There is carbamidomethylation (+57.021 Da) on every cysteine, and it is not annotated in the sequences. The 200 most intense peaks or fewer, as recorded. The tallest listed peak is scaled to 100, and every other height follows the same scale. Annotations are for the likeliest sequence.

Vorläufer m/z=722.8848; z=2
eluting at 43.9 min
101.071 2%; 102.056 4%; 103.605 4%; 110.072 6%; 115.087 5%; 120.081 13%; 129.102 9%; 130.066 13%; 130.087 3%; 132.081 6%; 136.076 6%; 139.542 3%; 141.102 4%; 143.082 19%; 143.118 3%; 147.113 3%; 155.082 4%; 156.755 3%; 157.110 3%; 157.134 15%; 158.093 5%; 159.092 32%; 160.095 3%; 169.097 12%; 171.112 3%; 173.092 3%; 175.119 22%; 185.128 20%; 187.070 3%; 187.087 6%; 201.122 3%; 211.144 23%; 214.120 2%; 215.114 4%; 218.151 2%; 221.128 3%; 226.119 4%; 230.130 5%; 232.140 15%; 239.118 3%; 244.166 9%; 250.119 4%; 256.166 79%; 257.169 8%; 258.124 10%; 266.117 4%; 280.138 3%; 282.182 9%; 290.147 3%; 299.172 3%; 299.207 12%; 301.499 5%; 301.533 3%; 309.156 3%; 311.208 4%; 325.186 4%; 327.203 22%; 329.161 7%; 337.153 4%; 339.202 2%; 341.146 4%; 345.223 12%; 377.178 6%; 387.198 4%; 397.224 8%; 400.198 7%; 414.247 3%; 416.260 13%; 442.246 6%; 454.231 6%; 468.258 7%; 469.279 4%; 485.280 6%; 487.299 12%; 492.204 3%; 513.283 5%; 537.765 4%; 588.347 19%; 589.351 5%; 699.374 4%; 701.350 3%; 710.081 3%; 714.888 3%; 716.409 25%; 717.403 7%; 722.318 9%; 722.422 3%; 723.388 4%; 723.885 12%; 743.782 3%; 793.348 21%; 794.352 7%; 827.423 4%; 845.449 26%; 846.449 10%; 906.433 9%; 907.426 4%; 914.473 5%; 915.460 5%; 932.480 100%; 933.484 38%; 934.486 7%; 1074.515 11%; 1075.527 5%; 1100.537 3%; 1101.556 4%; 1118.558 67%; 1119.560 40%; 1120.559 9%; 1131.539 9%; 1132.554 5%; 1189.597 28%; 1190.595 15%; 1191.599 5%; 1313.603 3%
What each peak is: 175.12 y1 +R, 232.14 y2 +G, 345.22 y3 +L, 416.26 y4 +A, 487.30 y5 +A, 588.35 y6 +T, 716.41 y7 +Q, 845.45 y8 +E, 932.48 y9 +S, 1118.56 y10 +W, 1189.60 y11 +A, 143.08 b2 +AA, 256.17 b3 +L, 327.20 b4 +A, 513.28 b5 +W, 1100.54 b11, 157.11 y1-H2O, 158.09 y1-NH3, 215.11 y2-NH3, 699.37 y7-NH3, 914.47 y9-H2O, 915.46 y9-NH3, 115.09 a2, 299.21 a4, 143.12 int. LG-CO, 155.08 int. TA-H2O, 157.13 int. AL-CO, 171.11 int. LG, 173.09 int. TA, 185.13 int. AL, 230.13 int. AW-CO, 258.12 int. AW, 442.25 int. ALAW, 101.07 immonium Q, 102.06 immonium E, 159.09 immonium W, 160.10 immonium W M+1, 257.17 b3 M+1, 589.35 y6 M+1, 846.45 y8 M+1, 933.48 y9 M+1, 934.49 y9 M+2, 1119.56 y10 M+1, 1120.56 y10 M+2, 1190.60 y11 M+1, 1191.60 y11 M+2
Candidate sequences:
1. AALAWSEQTAALGR (confidence 99%)
PTMs: none | Error: +5.5 ppm | Bonds covered: 12 of 13 | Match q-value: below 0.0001 | Observed mass: 1443.755 Da | Stretches of unproven order: none

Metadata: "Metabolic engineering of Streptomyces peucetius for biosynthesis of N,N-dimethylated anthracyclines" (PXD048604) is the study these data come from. Organism(s): Streptomyces peucetius subsp. caesius. The protease used was trypsin. The spectra come from Q Exactive HF, and fragmentation was by HCD.